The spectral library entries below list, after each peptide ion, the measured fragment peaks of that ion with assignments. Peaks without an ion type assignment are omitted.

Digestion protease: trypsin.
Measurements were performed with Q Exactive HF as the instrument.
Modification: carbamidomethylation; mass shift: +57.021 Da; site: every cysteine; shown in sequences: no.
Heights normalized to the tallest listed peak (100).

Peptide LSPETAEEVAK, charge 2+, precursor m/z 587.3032
84.04 12 imm. E-H2O
84.08 26 imm. K-NH3
86.10 100 imm. L/I
102.06 5 imm. E
129.10 43 y1-H2O
130.09 16 y1-NH3
143.12 10 int(VA-CO)
147.11 35 y1
171.11 12 int(VA)
173.13 15 a2
185.09 4 int(SP)
199.11 27 int(PE-CO)
201.12 21 b2
218.15 11 y2
227.10 18 int(PE)
229.12 5 int(EV)
317.22 4 y3
328.15 5 int(PET)
446.26 4 y4
478.24 10 y9-H2O++
487.25 31 y9++
646.34 11 y6
747.39 30 y7
748.38 5 y7 M+1
876.42 20 y8
973.48 11 y9
Probability: 0.99

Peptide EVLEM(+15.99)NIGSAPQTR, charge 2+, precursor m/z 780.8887
175.12 12 y1
201.12 20 a2
215.14 7 int(LE-CO)
229.12 28 b2
243.14 20 int(LE)
262.09 6 int(M(+15.99)N)
277.08 4 int(EM(+15.99))
324.19 6 b3-H2O
375.17 4 int(M(+15.99)NI)
390.17 4 int(LEM(+15.99))
484.25 5 y4-NH3
501.28 42 y4
504.21 4 int(LEM(+15.99)N)
572.31 16 y5
659.34 13 y6
716.37 100 y7
829.45 20 y8
943.50 21 y9
1026.53 15 y10-CH4SO
1090.52 5 y10
1155.57 12 y11-CH4SO
1219.57 4 y11
Probability: 0.99

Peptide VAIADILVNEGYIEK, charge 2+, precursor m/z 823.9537
129.10 44 y1-H2O
136.08 63 imm. Y
143.12 39 a2
147.11 46 y1
157.13 35 int(AI-CO)
171.11 100 b2
185.13 69 int(AI)
187.07 13 int(AD)
199.18 30 int(IL-CO)
201.12 73 int(DI-CO)
227.18 20 int(IL)
229.12 44 int(DI)
243.13 16 int(IE)
256.16 17 int(AIA)
258.14 14 y2-H2O
284.20 57 b3
300.16 96 int(IAD)
371.19 65 int(AIAD)
389.24 19 y3
413.24 17 int(IADI)
464.18 15 int(NEGY)
470.26 54 b5
609.32 37 y5
738.37 16 y6
852.42 61 y7
951.47 56 y8
1064.56 55 y9
1292.65 39 y11
Probability: 0.99

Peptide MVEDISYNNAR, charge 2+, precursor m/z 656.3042
104.05 22 imm. M
136.08 27 imm. Y
175.12 24 y1
201.12 12 int(IS)
203.12 100 a2
229.12 4 int(VE)
231.12 31 b2
245.08 8 int(ED)
344.14 11 int(VED)
360.20 8 y3
457.21 7 y4-NH3
474.24 10 y4
475.18 4 b4
637.31 15 y5
638.30 4 y5 M+1
724.33 49 y6
837.42 22 y7
1063.47 4 y9-H2O
1081.49 40 y9
1082.48 14 y9 M+1
Probability: 0.99